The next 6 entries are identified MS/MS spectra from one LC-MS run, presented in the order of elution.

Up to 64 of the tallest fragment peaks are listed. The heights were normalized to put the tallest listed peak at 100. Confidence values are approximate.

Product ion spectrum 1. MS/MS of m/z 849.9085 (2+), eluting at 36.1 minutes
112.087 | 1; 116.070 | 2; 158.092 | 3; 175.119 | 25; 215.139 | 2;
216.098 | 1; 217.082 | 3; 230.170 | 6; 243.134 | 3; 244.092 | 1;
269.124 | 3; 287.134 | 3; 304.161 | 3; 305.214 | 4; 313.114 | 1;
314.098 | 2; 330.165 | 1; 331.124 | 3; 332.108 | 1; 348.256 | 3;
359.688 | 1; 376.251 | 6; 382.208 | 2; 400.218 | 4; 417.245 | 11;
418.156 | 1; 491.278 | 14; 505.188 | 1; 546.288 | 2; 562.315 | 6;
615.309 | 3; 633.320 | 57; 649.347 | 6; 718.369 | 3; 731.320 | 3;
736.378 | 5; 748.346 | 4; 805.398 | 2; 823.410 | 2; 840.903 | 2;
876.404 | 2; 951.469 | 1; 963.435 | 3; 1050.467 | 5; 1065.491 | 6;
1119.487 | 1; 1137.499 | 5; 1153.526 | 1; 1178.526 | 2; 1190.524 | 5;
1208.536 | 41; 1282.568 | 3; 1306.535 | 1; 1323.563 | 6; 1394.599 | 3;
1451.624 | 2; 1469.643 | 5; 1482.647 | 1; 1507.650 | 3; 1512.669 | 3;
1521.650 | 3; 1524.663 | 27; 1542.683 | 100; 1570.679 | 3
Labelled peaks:
imm R-NH3: 112.087
y1-NH3: 158.092
y1: 175.119
internal-EL-CO: 215.139
internal-SQ: 216.098
internal-SE: 217.082
internal-EL: 243.134
internal-QD: 244.092
y2-NH3: 287.134
y2: 304.161
cleaved tag: 305.214
internal-SQD-H2O: 313.114
internal-DSE-H2O: 314.098
internal-SEL: 330.165
internal-SQD: 331.124
internal-DSE: 332.108
a1: 348.256
b1: 376.251
y3-NH3: 400.218
y3: 417.245
internal-SSQD: 418.156
b2: 491.278
y4: 546.288
b3: 562.315
y5-H2O: 615.309
y5: 633.320
b4: 649.347
b5-H2O: 718.369
y6-NH3: 731.320
b5: 736.378
y6: 748.346
b6-H2O: 805.398
b6: 823.410
p-H2O^2: 840.903
y7: 876.404
b7: 951.469
y8: 963.435
y9: 1050.467
y10-H2O: 1119.487
y10: 1137.499
b9: 1153.526
y11-H2O: 1190.524
y11: 1208.536
b10: 1282.568
y12-NH3: 1306.535
y12: 1323.563
Match: (+304.21)-ADASSSQDSELER, 0.99

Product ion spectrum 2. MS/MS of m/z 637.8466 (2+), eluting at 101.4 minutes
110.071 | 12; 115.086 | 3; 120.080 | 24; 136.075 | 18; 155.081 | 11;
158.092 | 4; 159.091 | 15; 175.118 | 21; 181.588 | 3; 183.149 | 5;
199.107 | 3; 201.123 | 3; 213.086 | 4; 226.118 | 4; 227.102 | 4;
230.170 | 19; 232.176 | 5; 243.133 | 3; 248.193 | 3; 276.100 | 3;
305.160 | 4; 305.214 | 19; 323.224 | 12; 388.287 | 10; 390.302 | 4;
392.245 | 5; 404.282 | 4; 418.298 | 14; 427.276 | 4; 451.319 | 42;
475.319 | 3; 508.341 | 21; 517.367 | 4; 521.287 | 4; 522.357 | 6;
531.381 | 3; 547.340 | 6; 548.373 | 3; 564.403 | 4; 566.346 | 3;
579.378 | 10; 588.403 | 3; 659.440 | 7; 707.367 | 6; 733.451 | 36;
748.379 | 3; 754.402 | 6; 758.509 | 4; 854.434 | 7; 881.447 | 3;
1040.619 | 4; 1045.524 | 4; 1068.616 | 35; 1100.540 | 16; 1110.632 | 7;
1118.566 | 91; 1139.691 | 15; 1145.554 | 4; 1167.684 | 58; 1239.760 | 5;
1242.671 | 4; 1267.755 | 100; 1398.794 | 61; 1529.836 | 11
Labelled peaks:
imm F: 120.080
y1-NH3: 158.092
imm W: 159.091
y1: 175.118
y2-NH3: 305.160
cleaved tag: 305.214
b1: 392.245
b2: 521.287
b3: 707.367
y5: 754.402
b4: 854.434
Match: (+304.21)-SEWFVFR, 0.90

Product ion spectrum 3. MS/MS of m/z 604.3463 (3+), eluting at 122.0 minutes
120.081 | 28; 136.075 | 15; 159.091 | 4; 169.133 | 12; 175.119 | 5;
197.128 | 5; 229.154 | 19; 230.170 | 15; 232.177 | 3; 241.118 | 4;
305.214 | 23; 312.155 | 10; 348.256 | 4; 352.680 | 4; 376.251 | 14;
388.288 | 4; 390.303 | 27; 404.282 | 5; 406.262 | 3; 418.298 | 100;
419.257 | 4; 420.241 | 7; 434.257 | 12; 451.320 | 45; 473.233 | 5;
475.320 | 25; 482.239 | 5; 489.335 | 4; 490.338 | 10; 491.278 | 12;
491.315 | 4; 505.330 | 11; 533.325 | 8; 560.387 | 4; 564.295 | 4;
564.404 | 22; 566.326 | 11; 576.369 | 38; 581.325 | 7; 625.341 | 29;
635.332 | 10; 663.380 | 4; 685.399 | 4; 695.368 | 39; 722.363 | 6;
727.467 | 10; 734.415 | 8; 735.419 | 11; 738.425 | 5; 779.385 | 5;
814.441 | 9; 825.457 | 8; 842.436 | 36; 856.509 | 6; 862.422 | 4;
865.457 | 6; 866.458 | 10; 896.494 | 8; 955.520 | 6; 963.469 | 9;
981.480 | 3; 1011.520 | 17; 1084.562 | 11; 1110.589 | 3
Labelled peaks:
imm F: 120.081
imm Y: 136.075
cleaved tag: 305.214
a1: 406.262
y4-NH3^2: 420.241
b1: 434.257
y1: 451.320
y2: 564.404
b2: 581.325
b3: 695.368
y3: 727.467
a4: 814.441
b4: 842.436
y4: 856.509
b5: 955.520
b6: 1084.562
Match: (+304.21)-EFNFLEYLK(+304.21), 0.99

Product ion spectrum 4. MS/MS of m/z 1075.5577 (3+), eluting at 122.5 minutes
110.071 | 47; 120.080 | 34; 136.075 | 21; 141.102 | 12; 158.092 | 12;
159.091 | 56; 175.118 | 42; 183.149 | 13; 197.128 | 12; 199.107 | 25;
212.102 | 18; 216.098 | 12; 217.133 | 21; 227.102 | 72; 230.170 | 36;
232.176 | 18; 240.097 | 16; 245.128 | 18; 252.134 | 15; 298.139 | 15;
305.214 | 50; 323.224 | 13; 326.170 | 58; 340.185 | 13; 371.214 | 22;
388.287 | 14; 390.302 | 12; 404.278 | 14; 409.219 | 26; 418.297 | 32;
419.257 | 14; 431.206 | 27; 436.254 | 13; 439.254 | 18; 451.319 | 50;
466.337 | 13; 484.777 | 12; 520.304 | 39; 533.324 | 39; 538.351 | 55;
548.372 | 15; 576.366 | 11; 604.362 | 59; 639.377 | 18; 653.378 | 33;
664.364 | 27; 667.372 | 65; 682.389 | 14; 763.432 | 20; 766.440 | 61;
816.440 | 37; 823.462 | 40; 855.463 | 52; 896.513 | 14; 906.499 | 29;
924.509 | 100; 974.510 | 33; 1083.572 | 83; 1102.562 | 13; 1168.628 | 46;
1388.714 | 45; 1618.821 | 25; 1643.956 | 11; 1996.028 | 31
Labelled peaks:
imm F: 120.080
imm Y: 136.075
imm W: 159.091
internal-APE: 298.139
cleaved tag: 305.214
internal-PEV: 326.170
b1: 419.257
internal-PFW: 431.206
internal-PEVI: 439.254
y1: 451.319
b2: 520.304
y2: 538.351
a3: 639.377
y3: 653.378
b3: 667.372
b4: 766.440
y4: 816.440
b5: 823.462
a6: 896.513
b6-H2O: 906.499
b6: 924.509
y6: 974.510
y7: 1102.562
b8: 1168.628
Match: (+304.21)-NTFVGTPFWMAPEVIQQSAYDSK(+304.21), 0.99

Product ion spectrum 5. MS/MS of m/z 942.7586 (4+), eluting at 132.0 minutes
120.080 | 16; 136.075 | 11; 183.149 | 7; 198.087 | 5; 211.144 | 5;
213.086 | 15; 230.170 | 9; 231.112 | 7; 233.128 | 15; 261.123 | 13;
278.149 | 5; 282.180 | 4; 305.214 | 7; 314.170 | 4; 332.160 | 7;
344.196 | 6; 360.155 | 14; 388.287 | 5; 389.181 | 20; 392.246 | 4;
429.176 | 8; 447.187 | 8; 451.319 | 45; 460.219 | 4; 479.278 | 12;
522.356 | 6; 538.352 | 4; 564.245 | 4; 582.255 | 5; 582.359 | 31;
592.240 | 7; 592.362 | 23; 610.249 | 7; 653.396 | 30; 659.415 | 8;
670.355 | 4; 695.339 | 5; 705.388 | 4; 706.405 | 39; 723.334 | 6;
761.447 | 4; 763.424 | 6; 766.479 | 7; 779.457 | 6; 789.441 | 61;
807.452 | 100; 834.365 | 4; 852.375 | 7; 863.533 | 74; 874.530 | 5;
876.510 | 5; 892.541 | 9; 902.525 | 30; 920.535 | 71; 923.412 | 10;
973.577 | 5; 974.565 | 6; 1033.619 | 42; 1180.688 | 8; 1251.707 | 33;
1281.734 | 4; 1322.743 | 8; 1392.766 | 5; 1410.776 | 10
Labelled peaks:
imm F: 120.080
imm Y: 136.075
internal-PL-CO: 183.149
internal-PL: 211.144
internal-PD: 213.086
internal-PY-CO: 233.128
internal-PY: 261.123
internal-LAP: 282.180
cleaved tag: 305.214
internal-LEA: 314.170
internal-APY: 332.160
internal-PDF: 360.155
internal-PYQ: 389.181
b1: 392.246
internal-PDFS: 447.187
y1: 451.319
internal-APYQ: 460.219
b2: 479.278
y2: 582.359
b3: 592.362
internal-PDFSY: 610.249
y3: 653.396
internal-PYQPLA: 670.355
b4: 706.405
internal-PDFSYL: 723.334
y4: 766.479
a5: 779.457
b5-H2O: 789.441
b5: 807.452
y5: 863.533
a6: 892.541
b6-H2O: 902.525
b6: 920.535
y6-NH3: 974.565
b7: 1033.619
b8: 1180.688
y8: 1251.707
b9: 1281.734
y9: 1322.743
b10-H2O: 1392.766
b10: 1410.776
Match: (+304.21)-SSLNTIIFTEPDFSYLEALAPYQPLAMK(+304.21), 0.99

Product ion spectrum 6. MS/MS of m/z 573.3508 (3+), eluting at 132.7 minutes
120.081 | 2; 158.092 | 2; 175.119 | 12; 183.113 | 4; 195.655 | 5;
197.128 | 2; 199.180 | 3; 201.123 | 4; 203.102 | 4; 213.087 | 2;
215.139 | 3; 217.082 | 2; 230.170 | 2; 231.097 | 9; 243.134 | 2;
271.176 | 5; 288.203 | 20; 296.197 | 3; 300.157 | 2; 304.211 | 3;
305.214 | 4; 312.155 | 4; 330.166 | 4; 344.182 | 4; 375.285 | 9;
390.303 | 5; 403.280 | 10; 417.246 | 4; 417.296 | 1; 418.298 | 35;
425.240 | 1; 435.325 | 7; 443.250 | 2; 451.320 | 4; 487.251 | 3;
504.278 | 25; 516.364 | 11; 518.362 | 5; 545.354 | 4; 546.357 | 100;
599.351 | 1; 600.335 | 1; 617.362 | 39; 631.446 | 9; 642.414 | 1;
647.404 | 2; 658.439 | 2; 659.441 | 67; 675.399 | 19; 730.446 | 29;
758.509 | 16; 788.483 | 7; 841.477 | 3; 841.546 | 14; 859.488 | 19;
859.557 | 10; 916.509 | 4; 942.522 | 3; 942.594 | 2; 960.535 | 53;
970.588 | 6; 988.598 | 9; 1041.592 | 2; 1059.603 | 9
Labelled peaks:
y1-NH3: 158.092
y1: 175.119
internal-VT-H2O: 183.113
internal-VT: 201.123
internal-TE-CO: 203.102
internal-TE-H2O: 213.087
internal-EI-CO: 215.139
internal-SE: 217.082
internal-TE: 231.097
internal-EI: 243.134
y2-NH3: 271.176
y2: 288.203
cleaved tag: 305.214
internal-VTE-H2O: 312.155
internal-VTE: 330.166
internal-TEI: 344.182
a1: 390.303
y3: 417.246
b1: 418.298
internal-IVTE: 443.250
y4-NH3: 487.251
y4: 504.278
a2: 518.362
b2: 546.357
y5-H2O: 599.351
y5-NH3: 600.335
y5: 617.362
a3: 631.446
b3-NH3: 642.414
b3: 659.441
y6: 730.446
b4: 758.509
y7-H2O: 841.477
b5-H2O: 841.546
y7: 859.488
b5: 859.557
y8-H2O: 942.522
y8: 960.535
b6-H2O: 970.588
b6: 988.598
y9-H2O: 1041.592
y9: 1059.603
Match: (+304.21)-IQIVTEIISEIR, 0.99

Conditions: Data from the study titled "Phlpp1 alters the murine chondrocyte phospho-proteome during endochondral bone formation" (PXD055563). Sample origin: Mus musculus. Cell lysis in SDS/TEAB, S-trap trypsin digestion, TMTpro labelling, basic pH fractionation into 12 concatenated fractions; part analysed as total proteome, rest Fe-NTA phosphopeptide enriched; nanoLC C18 120 min gradient, Orbitrap Eclipse DDA. Conditions of this sample: material: chondrocytes; extract: total protein (unenriched); fraction: 03. Proteins were cut into peptides with trypsin.